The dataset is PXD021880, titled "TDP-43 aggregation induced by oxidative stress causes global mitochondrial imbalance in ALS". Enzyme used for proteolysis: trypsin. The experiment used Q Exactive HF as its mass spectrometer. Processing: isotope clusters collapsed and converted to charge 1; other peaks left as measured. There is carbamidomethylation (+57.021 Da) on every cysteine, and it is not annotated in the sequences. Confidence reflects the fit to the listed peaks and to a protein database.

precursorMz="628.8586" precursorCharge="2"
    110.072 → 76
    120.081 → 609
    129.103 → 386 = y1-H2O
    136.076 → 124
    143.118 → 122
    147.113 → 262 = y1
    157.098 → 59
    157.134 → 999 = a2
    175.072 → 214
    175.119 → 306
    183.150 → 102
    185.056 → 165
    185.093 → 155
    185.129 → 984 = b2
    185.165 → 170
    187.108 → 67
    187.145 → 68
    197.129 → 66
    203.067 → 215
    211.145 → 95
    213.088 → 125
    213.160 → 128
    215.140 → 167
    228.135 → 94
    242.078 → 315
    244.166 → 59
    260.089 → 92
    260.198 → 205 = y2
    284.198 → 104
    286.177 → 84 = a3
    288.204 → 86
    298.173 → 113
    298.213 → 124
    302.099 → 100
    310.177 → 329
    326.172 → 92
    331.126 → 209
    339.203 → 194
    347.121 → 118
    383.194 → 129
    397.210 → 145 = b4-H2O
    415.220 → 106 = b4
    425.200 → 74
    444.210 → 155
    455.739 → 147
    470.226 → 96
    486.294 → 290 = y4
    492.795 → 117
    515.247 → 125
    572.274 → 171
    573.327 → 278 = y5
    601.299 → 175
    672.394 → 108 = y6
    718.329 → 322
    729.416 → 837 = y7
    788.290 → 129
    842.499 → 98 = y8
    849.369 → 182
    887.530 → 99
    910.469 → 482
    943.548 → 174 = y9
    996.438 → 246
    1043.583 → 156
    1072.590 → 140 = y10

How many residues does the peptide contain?
Peptide length = 12 residues.

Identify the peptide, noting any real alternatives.
ALETLGVSPELK, 0.99

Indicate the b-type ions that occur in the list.
b2 and b4.

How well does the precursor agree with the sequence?
The calculated value is m/z 628.8585, and the resulting error is +0.2 ppm.